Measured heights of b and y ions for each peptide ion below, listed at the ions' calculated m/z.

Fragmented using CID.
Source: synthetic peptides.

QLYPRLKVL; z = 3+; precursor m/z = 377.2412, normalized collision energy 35
[132.1019] 2 "y1"
[231.1703] 1 "y2"
[242.1499] 2 "b2"
[314.7289] 11 "y5^2+"
[329.6872] 1 "b5^2+"
[359.2653] 1 "y3"
[363.2552] 100 "y6^2+"
[386.2292] 1 "b6^2+"
[405.2133] 1 "b3"
[444.7869] 56 "y7^2+"
[450.2767] 1 "b7^2+"
[472.3493] 1 "y4"
[499.8109] 12 "b8^2+"
[501.3289] 3 "y8^2+"
[502.2660] 2 "b4"
[658.3671] 1 "b5"
[725.5032] 1 "y6"
[771.4512] 1 "b6"

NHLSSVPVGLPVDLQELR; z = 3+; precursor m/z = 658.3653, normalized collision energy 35
[226.6162] 1 "b4^2+"
[252.1091] 1 "b2"
[270.1323] 1 "b5^2+"
[288.2030] 5 "y2"
[319.6665] 1 "b6^2+"
[329.6978] 1 "y5^2+"
[365.1932] 1 "b3"
[368.1928] 4 "b7^2+"
[387.2112] 1 "y6^2+"
[417.2456] 7 "y3"
[417.7271] 7 "b8^2+"
[446.2378] 16 "b9^2+"
[452.2252] 1 "b4"
[485.2718] 100 "y8^2+"
[502.7798] 51 "b10^2+"
[539.2573] 1 "b5"
[541.8138] 8 "y9^2+"
[545.3042] 6 "y4"
[551.3062] 5 "b11^2+"
[570.3246] 6 "y10^2+"
[600.8404] 8 "b12^2+"
[638.3256] 10 "b6"
[668.3852] 10 "y12^2+"
[714.8959] 7 "b14^2+"
[717.9194] 1 "y13^2+"
[735.3784] 1 "b7"
[773.4152] 10 "y6"
[778.9252] 7 "b15^2+"
[804.9514] 1 "y15^2+"
[834.4468] 8 "b8"
[843.4465] 9 "b16^2+"
[861.4935] 1 "y16^2+"
[872.4836] 6 "y7"
[891.4683] 27 "b9"
[899.9885] 13 "b17^2+"
[969.5364] 94 "y8"
[1004.5524] 46 "b10"
[1082.6205] 1 "y9"
[1101.6051] 1 "b11"
[1139.6418] 3 "y10"
[1238.7103] 1 "y11"
[1315.7004] 1 "b13"
[1428.7845] 1 "b14"
[1434.8315] 1 "y13"

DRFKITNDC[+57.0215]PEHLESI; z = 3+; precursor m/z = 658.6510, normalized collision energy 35
[219.1339] 10 "y2"
[272.1353] 3 "b2"
[274.1530] 1 "b4^2+"
[348.1765] 2 "y3"
[364.1847] 2 "y6^2+"
[381.2189] 2 "b6^2+"
[412.7111] 3 "y7^2+"
[419.2037] 3 "b3"
[438.2403] 8 "b7^2+"
[461.2606] 5 "y4"
[492.7264] 4 "y8^2+"
[495.7538] 65 "b8^2+"
[550.2399] 2 "y9^2+"
[575.7691] 10 "b9^2+"
[598.3195] 10 "y5"
[607.2614] 3 "y10^2+"
[624.2955] 4 "b10^2+"
[660.3828] 1 "b5"
[688.8168] 22 "b11^2+"
[714.3272] 2 "y12^2+"
[727.3621] 2 "y6"
[757.3463] 100 "b12^2+"
[761.4304] 4 "b6"
[778.3747] 2 "y13^2+"
[813.8883] 77 "b13^2+"
[824.4149] 22 "y7"
[851.9089] 3 "y14^2+"
[875.4734] 3 "b7"
[878.4096] 78 "b14^2+"
[921.9256] 26 "b15^2+"
[929.9595] 1 "y15^2+"
[984.4455] 15 "y8"
[990.5003] 6 "b8"
[1099.4724] 3 "y9"
[1150.5310] 1 "b9"
[1213.5154] 1 "y10"
[1314.5631] 1 "y11"
[1376.6263] 1 "b11"
[1427.6471] 1 "y12"

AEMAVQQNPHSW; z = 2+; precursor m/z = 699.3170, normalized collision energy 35
[201.0870] 3 "b2"
[205.0972] 1 "y1"
[292.1292] 3 "y2"
[332.1275] 20 "b3"
[403.1646] 35 "b4"
[429.1881] 33 "y3"
[448.7041] 1 "y7^2+"
[498.2383] 6 "y8^2+"
[502.2330] 58 "b5"
[526.2408] 81 "y4"
[533.7569] 5 "y9^2+"
[553.7560] 2 "b10^2+"
[597.2720] 6 "b11^2+"
[599.2771] 70 "y10^2+"
[630.2916] 29 "b6"
[640.2838] 76 "y5"
[663.7984] 3 "y11^2+"
[758.3502] 49 "b7"
[768.3423] 57 "y6"
[872.3931] 45 "b8"
[896.4009] 100 "y7"
[969.4459] 2 "b9"
[995.4694] 41 "y8"
[1066.5065] 21 "y9"
[1106.5048] 3 "b10"
[1193.5367] 1 "b11"
[1197.5470] 5 "y10"

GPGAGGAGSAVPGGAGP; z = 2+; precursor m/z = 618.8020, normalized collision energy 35
[173.0921] 1 "y2"
[212.1030] 1 "b3"
[244.1292] 1 "y3"
[283.1401] 1 "b4"
[301.1506] 1 "y4"
[340.1616] 2 "b5"
[358.1721] 1 "y5"
[397.1830] 1 "b6"
[455.2249] 94 "y6"
[468.2201] 1 "b7"
[525.2416] 1 "b8"
[554.2933] 4 "y7"
[612.2736] 1 "b9"
[625.3304] 1 "y8"
[683.3107] 3 "b10"
[712.3624] 1 "y9"
[769.3839] 2 "y10"
[782.3792] 100 "b11"
[840.4210] 1 "y11"
[879.4319] 1 "b12"
[897.4424] 1 "y12"
[936.4534] 1 "b13"
[954.4639] 1 "y13"
[993.4749] 1 "b14"
[1025.5011] 1 "y14"
[1064.5120] 7 "b15"
[1121.5334] 4 "b16"